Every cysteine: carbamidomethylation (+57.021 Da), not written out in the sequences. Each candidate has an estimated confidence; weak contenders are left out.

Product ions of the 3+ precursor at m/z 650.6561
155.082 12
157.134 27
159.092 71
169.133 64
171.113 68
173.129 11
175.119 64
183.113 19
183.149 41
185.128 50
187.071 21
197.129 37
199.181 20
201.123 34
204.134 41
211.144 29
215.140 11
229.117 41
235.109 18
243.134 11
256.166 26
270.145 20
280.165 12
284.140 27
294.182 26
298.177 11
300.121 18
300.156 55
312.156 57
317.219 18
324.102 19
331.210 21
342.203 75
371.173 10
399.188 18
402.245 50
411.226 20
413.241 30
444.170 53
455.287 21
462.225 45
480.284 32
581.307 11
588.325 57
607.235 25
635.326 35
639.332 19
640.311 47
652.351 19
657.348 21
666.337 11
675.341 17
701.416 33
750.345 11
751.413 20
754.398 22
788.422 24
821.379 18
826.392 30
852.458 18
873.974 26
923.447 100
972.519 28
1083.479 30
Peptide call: LDILSDPICPWCYIGK 0.99
Formula: C89H136N20O25S2; Monoisotopic mass: 1948.9427 Da; Mass error: +1.9 ppm; Matched intensity: 38%; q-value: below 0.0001; Organism: Ruegeria pomeroyi; Precursor neutral mass: 1948.946 Da; Residues whose order the peaks leave open: L1-D2, S5-D6, G15-K16
Explained peaks: 204.134 is y2+, 317.219 is y3+, 480.284 is y4+, 640.311 is y5+, 826.392 is y6+, 923.447 is y7+, 462.225 is y7++, 1083.479 is y8+, 229.117 is b2+, 342.203 is b3+, 455.287 is b4+, 657.348 is b6+, 754.398 is b7+, 639.332 is b6-H2O+, 201.123 is a2+, 300.121 is int. SDP, 371.173 is int. PIC, 444.170 is int. CPW, 607.235 is int. PWCY, 159.092 is W immonium

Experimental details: The study's record names Alteromonas macleodii and Ruegeria pomeroyi DSS-3. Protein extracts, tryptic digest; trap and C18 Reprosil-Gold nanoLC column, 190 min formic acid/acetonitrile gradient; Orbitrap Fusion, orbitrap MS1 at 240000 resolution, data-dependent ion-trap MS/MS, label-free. Experimental condition: strain: DSS-3; material: cells; medium: acetate. Proteolysis was carried out with trypsin. Instrument of acquisition: Orbitrap Fusion.